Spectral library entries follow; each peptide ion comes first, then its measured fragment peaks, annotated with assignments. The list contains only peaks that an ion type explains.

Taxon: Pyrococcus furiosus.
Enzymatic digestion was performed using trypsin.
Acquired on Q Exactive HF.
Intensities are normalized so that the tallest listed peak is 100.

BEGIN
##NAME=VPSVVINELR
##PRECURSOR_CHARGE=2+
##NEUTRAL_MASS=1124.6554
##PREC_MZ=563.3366
- 157.0967|16 internal PS-CO
- 167.0823|14 internal PS-H2O
- 169.1335|33 a2
- 175.1190|13 y1
- 185.0923|49 internal PS
- 197.1282|16 b2
- 266.1501|25 b3-H2O
- 284.1614|39 b3
- 286.1770|9 internal SVV
- 288.2036|15 y2
- 365.2216|7 b4-H2O
- 383.2286|10 b4
- 513.8026|12 y9^2
- 531.2899|19 y4
- 644.3771|59 y5
- 743.4456|56 y6
- 842.5100|36 y7
- 929.5382|100 y8
- 1026.5845|12 y9
END
How sure: secure, 99%

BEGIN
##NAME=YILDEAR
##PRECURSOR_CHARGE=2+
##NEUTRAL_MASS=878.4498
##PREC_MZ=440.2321
- 136.0755|100 imm Y
- 158.0925|10 y1-NH3
- 175.1191|25 y1
- 246.1559|23 y2
- 249.1601|63 a2
- 375.1996|15 y3
- 490.2230|9 y4
- 603.3090|64 y5
END
How sure: secure, 99%